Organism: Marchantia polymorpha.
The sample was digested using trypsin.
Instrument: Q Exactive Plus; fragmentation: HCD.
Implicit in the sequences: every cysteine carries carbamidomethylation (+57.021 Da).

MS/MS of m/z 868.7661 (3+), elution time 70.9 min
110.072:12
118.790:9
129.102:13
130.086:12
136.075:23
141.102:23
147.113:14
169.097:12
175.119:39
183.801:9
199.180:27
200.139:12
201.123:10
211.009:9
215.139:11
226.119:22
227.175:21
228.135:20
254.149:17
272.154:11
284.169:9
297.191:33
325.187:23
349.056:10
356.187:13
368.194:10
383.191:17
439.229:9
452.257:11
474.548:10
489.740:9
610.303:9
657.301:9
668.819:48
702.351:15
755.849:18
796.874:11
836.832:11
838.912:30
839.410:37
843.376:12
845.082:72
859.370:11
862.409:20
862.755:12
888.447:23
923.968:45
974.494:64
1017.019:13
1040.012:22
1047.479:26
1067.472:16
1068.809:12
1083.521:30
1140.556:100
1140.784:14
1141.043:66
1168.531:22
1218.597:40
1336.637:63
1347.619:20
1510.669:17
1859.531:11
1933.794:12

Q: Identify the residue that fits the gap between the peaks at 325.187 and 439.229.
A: The gap comes to 114.042. The residue that fits is asparagine (N), residue mass 114.043.

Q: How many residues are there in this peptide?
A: 27 amino acid residues.

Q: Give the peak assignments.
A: 175.12 = y(1) +R, 272.15 = y(4)²⁺ +RPD, 610.30 = y(12)²⁺, 702.35 = y(14)²⁺ +PS, 838.91 = y(17)²⁺ +SSV, 888.45 = y(18)²⁺ +V, 923.97 = y(19)²⁺ +A, 974.49 = y(20)²⁺ +T, 1040.01 = y(21)²⁺ +M, 1083.52 = y(22)²⁺ +S, 1140.56 = y(23)²⁺ +N, 1218.60 = y(25)²⁺ +GV, 845.08 = y(26)³⁺ +P, 169.10 = b(2) +AP, 226.12 = b(3) +G, 325.19 = b(4) +V, 439.23 = b(5) +N, 657.30 = b(7) +SM, 141.10 = a(2), 297.19 = a(4), 862.76 = p-H2O³⁺, 254.15 = int(PGV), 368.19 = int(PGVN), 839.41 = y(17)²⁺ isotope

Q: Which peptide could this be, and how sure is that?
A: APGVNSMTAVSSVPSGPPVGGPDRPDR (prob. 0.99)